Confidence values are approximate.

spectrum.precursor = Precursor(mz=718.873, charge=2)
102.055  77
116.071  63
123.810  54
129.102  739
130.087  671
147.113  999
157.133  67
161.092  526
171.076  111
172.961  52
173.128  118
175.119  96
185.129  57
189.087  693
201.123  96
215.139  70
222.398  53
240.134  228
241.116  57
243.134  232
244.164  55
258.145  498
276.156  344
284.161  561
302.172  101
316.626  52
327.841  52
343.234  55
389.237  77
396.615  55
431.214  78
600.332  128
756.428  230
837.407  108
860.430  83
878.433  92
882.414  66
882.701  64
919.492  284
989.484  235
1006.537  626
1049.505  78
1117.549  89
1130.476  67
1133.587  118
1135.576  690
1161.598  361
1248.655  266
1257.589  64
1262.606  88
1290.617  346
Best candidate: TSLESYRGPGLEK
Conf.: 99%
Modified residues: none
Chemical formula: C62H101N17O22
Theoretical neutral mass: 1435.7307 Da
Explained intensity: 82%
Bonds covered: 9 of 12
Protein: 2-dehydro-3-deoxyphosphooctonate aldolase (kdsA, P56060)
Residues: 56-68
Marked peaks:
147.113: y1
276.156: y2
389.237: y3
600.332: y6
756.428: y7
919.492: y8
1006.537: y9
1135.576: y10
1248.655: y11
189.087: b2
302.172: b3
431.214: b4
837.407: b7
1161.598: b11
1290.617: b12
129.102: y1-18
130.087: y1-17
258.145: y2-18
1117.549: y10-18
171.076: b2-18
284.161: b3-18
161.092: a2
173.128: internal-SL-28
201.123: internal-SL
215.139: internal-LE-28
243.134: internal-LE
102.055: imm E

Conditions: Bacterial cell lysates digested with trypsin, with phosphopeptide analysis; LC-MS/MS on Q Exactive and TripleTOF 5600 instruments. The sample: organism: Helicobacter pylori. Proteolytic enzyme: trypsin.